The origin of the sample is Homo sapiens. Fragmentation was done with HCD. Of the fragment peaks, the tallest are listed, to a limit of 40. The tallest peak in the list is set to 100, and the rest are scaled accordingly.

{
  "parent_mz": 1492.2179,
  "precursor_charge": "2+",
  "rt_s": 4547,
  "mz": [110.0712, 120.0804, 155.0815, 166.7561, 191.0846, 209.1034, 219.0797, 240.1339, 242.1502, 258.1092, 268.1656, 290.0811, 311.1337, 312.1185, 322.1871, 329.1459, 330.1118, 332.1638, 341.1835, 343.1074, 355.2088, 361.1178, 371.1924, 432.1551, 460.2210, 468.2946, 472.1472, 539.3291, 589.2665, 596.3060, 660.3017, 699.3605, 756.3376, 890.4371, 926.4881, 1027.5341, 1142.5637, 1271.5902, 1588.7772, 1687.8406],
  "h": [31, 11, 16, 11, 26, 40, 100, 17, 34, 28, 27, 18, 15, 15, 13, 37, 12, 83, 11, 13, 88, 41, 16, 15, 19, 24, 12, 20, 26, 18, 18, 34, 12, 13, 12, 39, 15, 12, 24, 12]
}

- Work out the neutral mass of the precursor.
  2982.421 Da, where the mass equals 2 times (m/z − 1.00728).

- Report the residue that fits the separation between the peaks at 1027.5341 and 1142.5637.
  Delta = 115.0296; match: aspartate (D) (residue mass 115.0269).

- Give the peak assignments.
  * 110.0712 = imm. H
* 120.0804 = imm. F
* 155.0815 = b_2-64
* 191.0846 = a_2
* 209.1034 = internal HA
* 219.0797 = b_2
* 242.1502 = internal LQ
* 258.1092 = internal QE
* 268.1656 = b_3-64
* 290.0811 = internal C(+57.02)E
* 311.1337 = internal QEA-18
* 322.1871 = internal AIH
* 329.1459 = internal QEA
* 332.1638 = b_3
* 343.1074 = internal EAC(+57.02)-18
* 355.2088 = y_3
* 361.1178 = internal EAC(+57.02)
* 371.1924 = internal LQE
* 432.1551 = internal AC(+57.02)EA
* 460.2210 = b_4
* 468.2946 = y_4
* 539.3291 = y_5
* 589.2665 = b_5
* 596.3060 = b_6-64
* 660.3017 = b_6
* 699.3605 = y_6
* 756.3376 = b_7-64
* 926.4881 = y_8
* 1027.5341 = y_9
* 1142.5637 = y_10
* 1588.7772 = y_14
* 1687.8406 = y_15

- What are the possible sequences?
  1. M(+15.99)ALQEAC(+57.02)EAYLVGLFEDTNLC(+57.02)AIHAK: almost certain, 99%

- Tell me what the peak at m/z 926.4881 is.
  Identity of m/z 926.4881: y_8 - the last 8 residues (NLCAIHAK), charge 1+.

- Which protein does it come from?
  Histone H3.1 (H3C1, P68431), residues 91 to 116.